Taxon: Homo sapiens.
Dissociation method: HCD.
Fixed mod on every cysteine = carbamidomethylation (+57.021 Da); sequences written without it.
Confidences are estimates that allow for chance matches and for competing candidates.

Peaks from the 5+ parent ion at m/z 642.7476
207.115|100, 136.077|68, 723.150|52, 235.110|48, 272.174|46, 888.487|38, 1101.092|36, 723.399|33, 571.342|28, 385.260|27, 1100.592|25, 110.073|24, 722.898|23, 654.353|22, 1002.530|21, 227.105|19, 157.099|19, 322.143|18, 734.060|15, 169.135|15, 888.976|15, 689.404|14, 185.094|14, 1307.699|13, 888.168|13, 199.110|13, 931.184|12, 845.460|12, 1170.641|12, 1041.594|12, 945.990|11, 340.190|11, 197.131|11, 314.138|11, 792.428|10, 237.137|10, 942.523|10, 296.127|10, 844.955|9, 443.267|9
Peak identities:
385.26,y3 +PRL
844.96,y14^2
888.49,y15^2 +S
945.99,y16^2 +D
1002.53,y17^2 +L
1100.59,y19^2 +PV
734.06,y19^3
888.17,y23^3
931.18,y24^3 +E
235.11,b2 +AY
322.14,b3 +S
207.12,a2
157.10,SP-28 internal
169.14,PV-28 internal
185.09,SP internal
197.13,PV internal
199.11,PE-28 internal
227.11,PE internal
237.14,VH internal
296.13,SPE-18 internal
314.14,SPE internal
340.19,PEL internal
689.40,PELIVH internal
110.07,immonium H
136.08,immonium Y
845.46,y14^2 iso1
1101.09,y19^2 iso1
First choice: AYSPELIVHPVLDSPN[Deamidated]AVHEVEKWLPRL - 90%
Formula: C149H229N37O42 | Mass error: +3.0 ppm | Intensity explained: 69% | Cleavages seen: 10 of 27 | Measured neutral mass: 3208.702 Da | Order taken from the database: A1-Y2, L6-H9, P10-V11, P15-L25, P26-L28